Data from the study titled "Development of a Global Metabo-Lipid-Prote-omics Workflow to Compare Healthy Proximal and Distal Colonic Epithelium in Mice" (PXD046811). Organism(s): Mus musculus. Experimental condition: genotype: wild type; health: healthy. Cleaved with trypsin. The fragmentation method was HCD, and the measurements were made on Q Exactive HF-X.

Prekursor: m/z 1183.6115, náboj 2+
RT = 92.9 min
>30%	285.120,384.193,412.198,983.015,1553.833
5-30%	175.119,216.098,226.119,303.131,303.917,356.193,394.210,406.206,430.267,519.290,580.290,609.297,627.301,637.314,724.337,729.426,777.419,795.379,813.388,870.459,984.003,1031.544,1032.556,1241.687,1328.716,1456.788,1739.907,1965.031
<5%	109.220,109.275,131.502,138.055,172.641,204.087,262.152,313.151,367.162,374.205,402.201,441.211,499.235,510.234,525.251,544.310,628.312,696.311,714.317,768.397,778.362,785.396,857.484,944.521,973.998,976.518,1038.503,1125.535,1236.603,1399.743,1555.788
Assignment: SQSVPGAWPGASPLSSQPLLGSSR
Assignment confidence: confident, 99%
PTMs: none; Elemental formula: C103H164N30O34; Calculated monoisotopic mass: 2365.2026 Da; Mass error: +2.5 ppm; Explained intensity: 82%
Peak annotations: 175.119: y1, 216.098: b2, 226.119: int. QP, 262.152: y2, 285.120: b3-H2O, 303.131: b3, 313.151: int. SQP, 374.205: a4, 384.193: b4-H2O, 402.201: b4, 406.206: y4, 412.198: int. PGAW, 519.290: y5, 609.297: b7-H2O, 729.426: y7, 777.419: y16 2+, 785.396: a8, 795.379: b8-H2O, 813.388: b8, 857.484: y8, 870.459: y17 2+, 944.521: y9, 983.015: y20 2+, 1031.544: y10, 1032.556: y21 2+, 1038.503: b11, 1125.535: b12, 1241.687: y12, 1328.716: y13, 1399.743: y14, 1456.788: y15, 1553.833: y16, 1739.907: y17, 1965.031: y20